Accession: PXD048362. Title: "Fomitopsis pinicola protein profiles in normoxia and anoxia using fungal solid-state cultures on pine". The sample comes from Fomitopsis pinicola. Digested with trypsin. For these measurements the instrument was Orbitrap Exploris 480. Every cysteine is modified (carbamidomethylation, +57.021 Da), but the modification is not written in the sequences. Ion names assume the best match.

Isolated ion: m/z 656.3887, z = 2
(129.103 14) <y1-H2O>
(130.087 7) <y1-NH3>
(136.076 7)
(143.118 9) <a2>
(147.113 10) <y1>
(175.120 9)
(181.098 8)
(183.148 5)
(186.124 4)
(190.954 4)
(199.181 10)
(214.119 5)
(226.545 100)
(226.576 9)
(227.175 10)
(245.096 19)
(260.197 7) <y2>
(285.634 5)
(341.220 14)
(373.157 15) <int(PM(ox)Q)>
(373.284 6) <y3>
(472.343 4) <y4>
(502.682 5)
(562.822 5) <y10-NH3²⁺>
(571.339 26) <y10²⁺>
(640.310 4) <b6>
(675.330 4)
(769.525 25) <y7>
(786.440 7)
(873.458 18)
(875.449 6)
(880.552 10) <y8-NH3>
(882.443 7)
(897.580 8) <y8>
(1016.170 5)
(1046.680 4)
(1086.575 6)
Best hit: GLPM(ox)QPTVVLLK, 99%
Elemental formula: C60H106N14O16S
Calculated mass: 1310.7632 Da
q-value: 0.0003
Stretches of unproven order: G1-L2, P3-M4, T7-V8